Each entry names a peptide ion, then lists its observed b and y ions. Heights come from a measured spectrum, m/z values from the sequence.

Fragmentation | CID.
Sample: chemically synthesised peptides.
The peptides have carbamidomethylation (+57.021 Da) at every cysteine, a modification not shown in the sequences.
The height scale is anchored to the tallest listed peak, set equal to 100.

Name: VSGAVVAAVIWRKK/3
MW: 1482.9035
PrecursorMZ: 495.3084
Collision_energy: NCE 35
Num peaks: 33
147.113 2 y1+
187.108 11 b2+
216.158 2 y3++
244.129 2 b3+
275.208 5 y2+
309.198 1 y4++
315.166 16 b4+
365.740 2 y5++
414.235 6 b5+
415.274 5 y6++
431.309 5 y3+
450.793 2 y7++
486.311 38 y8++
513.303 2 b6+
535.845 16 y9++
584.340 5 b7+
585.380 30 y10++
605.359 3 b12++
617.388 3 y4+
620.898 22 y11++
649.409 100 y12++
655.377 3 b8+
669.406 5 b13++
692.925 67 y13++
730.472 3 y5+
754.446 1 b9+
829.541 1 y6+
867.530 1 b10+
900.578 2 y7+
971.615 1 y8+
1053.609 1 b11+
1209.710 1 b12+
1240.789 1 y11+

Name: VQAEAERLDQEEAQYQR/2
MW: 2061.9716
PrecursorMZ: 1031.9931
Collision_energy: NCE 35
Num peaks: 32
428.214 1 b4+
449.243 1 b8++
466.241 3 y3+
499.251 1 b5+
570.786 1 b10++
594.299 3 y4+
628.294 1 b6+
635.307 1 b11++
665.337 25 y5+
718.350 25 y11++
782.871 1 y12++
784.395 7 b7+
794.379 20 y6+
818.390 31 y13++
880.908 1 b15++
882.911 1 y14++
897.479 4 b8+
918.430 5 y15++
923.422 6 y7+
1012.506 100 b9+
1051.480 58 y8+
1140.564 5 b10+
1166.507 12 y9+
1269.607 15 b11+
1279.591 11 y10+
1398.650 23 b12+
1435.692 1 y11+
1469.687 5 b13+
1564.735 1 y12+
1597.745 10 b14+
1760.809 3 b15+
1888.867 8 b16+

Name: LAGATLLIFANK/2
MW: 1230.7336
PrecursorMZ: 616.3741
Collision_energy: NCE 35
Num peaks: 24
185.128 9 b2+
242.150 15 b3+
261.156 21 y2+
313.187 17 b4+
332.193 26 y3+
353.218 2 y6++
414.235 17 b5+
460.284 19 y8++
479.261 100 y4+
524.313 6 y10++
527.319 43 b6+
559.832 14 y11++
592.345 66 y5+
640.403 36 b7+
705.429 79 y6+
753.487 66 b8+
818.513 52 y7+
900.555 19 b9+
919.561 76 y8+
971.592 20 b10+
990.598 17 y9+
1047.620 76 y10+
1085.635 9 b11+
1118.657 9 y11+

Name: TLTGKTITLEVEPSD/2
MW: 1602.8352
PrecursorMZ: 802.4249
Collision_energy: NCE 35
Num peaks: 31
316.187 1 b3+
318.130 56 y3+
358.221 1 b7++
373.208 1 b4+
447.172 14 y4+
465.287 1 b9++
501.303 2 b5+
529.808 1 b10++
546.241 4 y5+
579.342 1 b11++
602.351 3 b6+
616.324 1 y11++
643.864 2 b12++
675.283 37 y6+
692.390 2 b13++
695.359 14 y13++
715.435 19 b7+
735.906 5 b14++
751.901 1 y14++
788.367 7 y7+
816.483 7 b8+
889.415 15 y8+
929.567 59 b9+
1002.499 2 y9+
1058.609 19 b10+
1103.547 2 y10+
1157.678 40 b11+
1231.642 1 y11+
1286.720 100 b12+
1288.663 6 y12+
1389.711 2 y13+

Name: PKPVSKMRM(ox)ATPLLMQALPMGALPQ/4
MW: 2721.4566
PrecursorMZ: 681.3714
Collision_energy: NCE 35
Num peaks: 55
213.139 1 b6+++
226.155 1 b2+
244.129 19 y2+
255.158 1 b5++
256.819 1 b7+++
319.205 1 b6++
323.208 1 b3+
357.213 11 y3+
381.544 1 b10+++
415.227 1 b11+++
422.276 1 b4+
428.250 1 y4+
447.577 1 b12+++
485.272 1 y5+
485.272 1 b13+++
509.308 1 b5+
522.967 1 b14+++
566.647 5 b15+++
571.812 1 b10++
609.333 8 b16+++
616.312 6 y6+
622.336 4 b11++
633.012 85 b17+++
637.403 3 b6+
670.707 40 b18+++
670.862 40 b12++
703.058 7 b19+++
713.365 84 y7+
727.405 2 b13++
738.726 2 y20+++
746.738 7 b20+++
765.745 3 b21+++
767.737 2 y21+++
768.444 1 b7+
783.947 10 b14++
789.424 39 b22+++
827.119 100 b23+++
849.467 6 b15++
859.470 4 b24+++
897.486 3 y9+
913.496 5 b16++
949.015 38 b17++
1005.557 28 b18++
1025.545 1 y10+
1043.538 1 y19++
1054.083 1 b19++
1119.603 1 b20++
1142.617 1 b10+
1148.114 1 b21++
1156.585 1 y11+
1183.633 3 b22++
1243.665 1 b11+
1269.669 1 y12+
1288.701 1 b24++
1340.718 1 b12+

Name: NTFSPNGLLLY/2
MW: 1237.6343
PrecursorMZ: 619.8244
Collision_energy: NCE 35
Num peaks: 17
182.081 25 y1+
216.098 6 b2+
295.165 51 y2+
363.166 10 b3+
408.249 38 y3+
450.198 36 b4+
521.333 29 y4+
578.355 15 y5+
692.398 4 y6+
718.315 1 b7+
789.451 20 y7+
831.400 43 b8+
876.483 24 y8+
944.484 89 b9+
1023.551 4 y9+
1057.568 100 b10+
1124.599 5 y10+

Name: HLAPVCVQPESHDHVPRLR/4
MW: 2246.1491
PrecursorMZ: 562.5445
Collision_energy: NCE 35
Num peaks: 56
175.119 2 y1+
181.124 1 y4+++
210.124 2 b4++
214.147 1 y5+++
251.150 6 b2+
259.658 2 b5++
271.182 1 y4++
288.203 1 y2+
298.175 1 y7+++
322.187 4 b3+
339.673 13 b6++
343.862 14 y8+++
372.872 3 y9+++
389.207 18 b7++
389.246 18 y6++
415.886 1 y10+++
419.240 2 b4+
444.304 1 y3+
446.759 4 y7++
448.237 21 y11+++
452.556 1 b12+++
453.237 4 b8++
490.924 2 y12+++
501.763 4 b9++
515.289 4 y8++
518.309 13 b5+
541.357 7 y4+
558.805 1 y9++
566.284 1 b10++
569.607 1 b15+++
577.290 6 y14+++
601.958 1 b16+++
609.800 1 b11++
610.313 1 y15+++
623.326 3 y10++
642.664 10 y16+++
666.343 16 y17+++
671.852 100 y11++
678.330 16 b12++
678.339 16 b6+
691.686 2 b18+++
735.843 24 b13++
735.882 24 y12++
777.408 8 b7+
777.484 8 y6+
785.416 7 y13++
804.373 1 b14++
865.431 2 y14++
892.511 1 y7+
905.466 3 b8+
963.492 1 y16++
980.484 1 b17++
1055.552 1 y18++
1131.562 1 b10+
1218.594 1 b11+
1245.645 1 y10+

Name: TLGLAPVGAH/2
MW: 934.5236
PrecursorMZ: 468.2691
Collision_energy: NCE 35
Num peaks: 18
156.077 13 y1+
215.139 26 b2+
227.114 5 y2+
272.160 9 b3+
276.150 1 y6++
284.135 4 y3+
361.203 2 y8++
383.204 7 y4+
385.245 23 b4+
456.282 62 b5+
480.257 44 y5+
551.294 66 y6+
553.334 3 b6+
652.403 6 b7+
664.378 5 y7+
709.424 4 b8+
721.399 100 y8+
780.461 5 b9+

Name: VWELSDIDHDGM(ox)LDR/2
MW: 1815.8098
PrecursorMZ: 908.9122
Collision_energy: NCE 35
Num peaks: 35
286.155 18 b2+
290.146 3 y2+
403.230 13 y3+
415.198 29 b3+
430.190 2 y7++
528.282 21 b4+
544.245 19 y9++
548.259 2 b9++
550.265 9 y4+
607.287 53 y5+
615.314 12 b5+
634.283 5 b11++
645.275 34 y11++
701.817 68 y12++
707.801 15 b12++
722.314 29 y6+
730.341 32 b6+
764.343 11 b13++
766.338 45 y13++
843.425 33 b7+
859.373 100 y7+
859.378 100 y14++
958.452 14 b8+
974.400 68 y8+
1087.484 46 y9+
1095.510 19 b9+
1202.511 37 y10+
1210.537 63 b10+
1267.559 6 b11+
1289.543 62 y11+
1402.627 21 y12+
1414.594 11 b12+
1527.678 6 b13+
1531.669 10 y13+
1642.705 24 b14+

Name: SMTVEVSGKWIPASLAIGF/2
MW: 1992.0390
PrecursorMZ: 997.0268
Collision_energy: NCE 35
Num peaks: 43
336.192 1 y3+
407.229 1 y4+
419.196 1 b4+
460.231 1 b9++
520.313 2 y5+
548.238 1 b5+
553.271 11 b10++
607.345 3 y6+
609.813 2 b11++
630.361 2 y12++
647.307 3 b6+
658.339 1 b12++
678.382 2 y7+
693.858 2 b13++
723.411 2 y14++
734.339 2 b7+
737.374 3 b14++
775.435 81 y8+
787.932 2 y15++
791.360 2 b8+
793.916 3 b15++
829.435 41 b16++
837.467 2 y16++
885.977 24 b17++
888.519 10 y9+
914.487 15 b18++
919.455 4 b9+
953.511 4 y18++
1074.598 2 y10+
1105.535 7 b10+
1202.693 2 y11+
1218.619 100 b11+
1259.715 3 y12+
1315.672 1 b12+
1346.747 3 y13+
1386.709 5 b13+
1445.815 2 y14+
1473.741 3 b14+
1574.858 1 y15+
1586.825 6 b15+
1657.862 3 b16+
1673.926 1 y16+
1774.974 1 y17+

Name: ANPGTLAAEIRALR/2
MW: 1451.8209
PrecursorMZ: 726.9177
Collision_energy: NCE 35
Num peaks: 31
283.140 1 b3+
288.203 1 y2+
340.162 1 b4+
359.240 6 y3+
414.756 1 y7++
441.209 2 b5+
450.275 1 y8++
506.817 4 y9++
515.341 2 y4+
547.801 2 b11++
554.293 3 b6+
557.341 2 y10++
583.320 1 b12++
585.851 1 y11++
628.425 24 y5+
634.378 100 y12++
639.862 1 b13++
691.399 8 y13++
696.367 7 b8+
757.468 3 y6+
825.410 4 b9+
828.505 6 y7+
899.542 8 y8+
938.494 1 b10+
1012.626 4 y9+
1094.595 6 b11+
1113.674 2 y10+
1165.632 2 b12+
1170.695 2 y11+
1267.748 2 y12+
1278.716 18 b13+

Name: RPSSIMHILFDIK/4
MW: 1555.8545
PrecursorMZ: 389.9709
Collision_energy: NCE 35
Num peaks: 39
127.584 1 b2++
147.113 1 y1+
171.100 1 b3++
188.116 1 y3++
214.616 1 b4++
254.161 37 b2+
260.197 10 y2+
270.474 1 b7+++
271.158 5 b5++
308.169 1 b8+++
318.192 1 y5++
336.679 1 b6++
341.193 2 b3+
345.864 1 b9+++
374.734 1 y6++
375.224 2 y3+
394.887 1 b10+++
405.208 1 b7++
406.230 4 y10+++
428.225 11 b4+
433.229 2 b11+++
435.241 100 y11+++
443.263 2 y7++
461.750 3 b8++
467.592 1 y12+++
470.924 2 b12+++
508.784 70 y8++
518.292 7 b9++
522.292 4 y4+
541.309 1 b5+
565.326 25 y9++
591.826 1 b10++
608.842 4 y10++
635.376 1 y5+
649.340 1 b11++
672.350 1 b6+
700.884 1 y12++
748.460 1 y6+
885.519 1 y7+

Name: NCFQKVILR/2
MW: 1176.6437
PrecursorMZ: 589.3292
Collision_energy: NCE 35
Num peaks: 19
175.119 14 y1+
275.081 41 b2+
288.203 27 y2+
401.287 67 y3+
422.149 40 b3+
445.731 5 b7++
452.292 14 y7++
500.355 74 y4+
502.273 17 b8++
532.308 100 y8++
550.208 30 b4+
628.450 59 y5+
678.303 13 b5+
756.509 68 y6+
777.371 26 b6+
890.455 17 b7+
903.577 97 y7+
1003.539 20 b8+
1063.608 2 y8+

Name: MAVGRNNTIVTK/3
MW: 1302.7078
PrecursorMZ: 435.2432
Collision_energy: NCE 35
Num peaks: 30
147.113 1 y1+
203.085 9 b2+
230.660 1 y4++
248.160 1 y2+
258.142 1 b5++
281.184 1 y5++
302.153 2 b3+
315.163 1 b6++
338.205 1 y6++
347.229 2 y3+
359.175 1 b4+
372.185 1 b7++
395.227 1 y7++
422.708 1 b8++
460.313 2 y4+
473.277 1 y8++
479.250 1 b9++
515.276 1 b5+
528.785 1 b10++
551.322 100 y10++
561.361 1 y5+
579.308 2 b11++
586.841 38 y11++
629.319 1 b6+
675.404 1 y6+
743.362 1 b7+
789.446 1 y7+
844.409 1 b8+
957.493 1 b9+
1002.569 1 y9+